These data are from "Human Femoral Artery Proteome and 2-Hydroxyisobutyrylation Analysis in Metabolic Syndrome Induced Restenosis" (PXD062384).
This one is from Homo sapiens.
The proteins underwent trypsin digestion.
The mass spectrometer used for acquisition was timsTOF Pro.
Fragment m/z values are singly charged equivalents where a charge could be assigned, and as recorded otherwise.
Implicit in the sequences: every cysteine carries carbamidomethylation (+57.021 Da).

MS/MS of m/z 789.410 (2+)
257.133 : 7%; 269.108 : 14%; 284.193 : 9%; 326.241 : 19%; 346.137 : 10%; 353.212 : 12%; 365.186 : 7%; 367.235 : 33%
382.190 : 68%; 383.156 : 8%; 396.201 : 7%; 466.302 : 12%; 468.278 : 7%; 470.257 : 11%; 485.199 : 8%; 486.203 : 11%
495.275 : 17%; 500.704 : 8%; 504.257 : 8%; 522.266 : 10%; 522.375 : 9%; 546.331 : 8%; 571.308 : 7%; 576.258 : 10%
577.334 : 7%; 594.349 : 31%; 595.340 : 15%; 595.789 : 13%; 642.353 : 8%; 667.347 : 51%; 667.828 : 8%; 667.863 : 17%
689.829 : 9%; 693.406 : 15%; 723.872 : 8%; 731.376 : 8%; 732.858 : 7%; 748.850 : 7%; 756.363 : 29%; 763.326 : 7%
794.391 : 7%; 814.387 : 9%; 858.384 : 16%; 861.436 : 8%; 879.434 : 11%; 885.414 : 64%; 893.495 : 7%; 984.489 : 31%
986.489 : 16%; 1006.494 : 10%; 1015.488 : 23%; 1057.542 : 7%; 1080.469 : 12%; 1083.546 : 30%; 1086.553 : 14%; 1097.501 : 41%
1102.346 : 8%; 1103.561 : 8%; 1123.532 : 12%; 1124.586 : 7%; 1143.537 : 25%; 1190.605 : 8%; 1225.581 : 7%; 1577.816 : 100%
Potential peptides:
1. LMHLVVESFPSYR (firm, 99%)
Modified residues: none; Calculated mass: 1576.8072 Da; Explained intensity: 45%; Backbone bonds with an ion: 8 of 12; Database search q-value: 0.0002; Protein match: Queuosine 5'-phosphate N-glycosylase/hydrolase (QNG1, Q5T6V5); Position in protein: 181-193; Protein's organism: Homo sapiens; Residues the ladder does not order: S8-F9, P10-R13
Peaks accounted for: 522.266: y4, 756.363: y6, 885.414: y7, 984.489: y8, 1083.546: y9, 667.347: y11++, 732.858: y12++, 382.190: b3, 495.275: b4, 594.349: b5, 693.406: b6, 504.257: y4-H2O, 723.872: y12-H2O++, 1577.816: prec